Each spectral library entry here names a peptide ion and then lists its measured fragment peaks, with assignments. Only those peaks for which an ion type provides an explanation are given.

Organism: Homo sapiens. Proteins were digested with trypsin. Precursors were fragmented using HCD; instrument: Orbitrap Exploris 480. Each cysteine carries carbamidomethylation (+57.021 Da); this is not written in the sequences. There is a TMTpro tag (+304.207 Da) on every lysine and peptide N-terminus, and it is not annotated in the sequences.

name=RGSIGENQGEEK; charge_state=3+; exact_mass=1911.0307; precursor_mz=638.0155
m/z rel_int ion
305.214 35 whole tag
451.319 74 y1
452.760 35 b6^2
461.314 13 b1
509.782 34 b7^2
562.350 17 y2-H2O
573.811 40 b8^2
580.361 68 y2
588.343 19 b3-NH3
602.322 28 b9^2
632.009 22 precursor-H2O^3
632.340 48 precursor-NH3^3
666.844 33 b10^2
701.425 22 b4-NH3
709.403 28 y3
731.364 26 b11^2
758.446 14 b5-NH3
766.424 100 y4
887.489 25 b6-NH3
904.516 32 b6
1001.529 14 b7-NH3
1008.524 13 y6
1018.558 40 b7
1332.680 20 b10
1461.717 15 b11
END
Confidence: confident

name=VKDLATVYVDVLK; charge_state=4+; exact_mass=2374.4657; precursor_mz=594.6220
m/z rel_int ion
136.075 75 immonium Y
187.107 11 int. VD-CO
215.102 8 int. VD
235.144 13 int. VY-CO
263.139 7 int. VY
282.705 4 y2^2
305.214 10 whole tag
378.165 10 int. YVD
404.282 5 b1
418.795 5 b2^2
451.319 91 y1
476.309 44 b3^2
532.851 28 b4^2
564.403 80 y2
568.369 45 b5^2
609.887 76 b6-H2O^2
618.893 100 b6^2
659.421 37 b7-H2O^2
663.471 14 y3
668.427 82 b7^2
749.958 29 b8^2
760.491 6 y4-H2O
778.498 24 y4
799.491 4 b9^2
857.005 40 b10^2
877.565 5 y5
END
Confidence: confident

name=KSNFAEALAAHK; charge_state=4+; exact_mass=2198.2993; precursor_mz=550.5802
m/z rel_int ion
110.071 64 immonium H
120.081 20 immonium F
201.086 4 int. AE
209.103 7 int. AH
294.692 40 y2^2
305.214 75 whole tag
330.211 7 y3^2
365.729 7 y4^2
451.319 87 y1
469.799 25 b3^2
543.332 40 b4^2
578.850 29 b5^2
588.378 40 y2
643.372 82 b6^2
659.414 20 y3
678.890 100 b7^2
730.451 22 y4
735.433 27 b8^2
770.951 21 b9^2
806.467 8 b10^2
END
Confidence: confident

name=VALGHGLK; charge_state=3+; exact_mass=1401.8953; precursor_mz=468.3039
m/z rel_int ion
110.071 100 immonium H
167.093 8 int. GH-CO
195.087 8 int. GH
252.109 4 int. GHG
305.214 18 whole tag
308.171 2 int. LGH
376.287 7 a1
379.745 5 y4^2
391.745 8 b5^2
404.282 16 b1
420.257 6 b6^2
447.325 4 a2
451.319 31 y1
475.319 27 b2
560.409 2 a3
564.404 8 y2
588.404 12 b3
621.424 31 y3
645.425 39 b4
758.482 2 y4
815.507 4 y5
839.502 2 b6
999.623 2 y7
END
Confidence: confident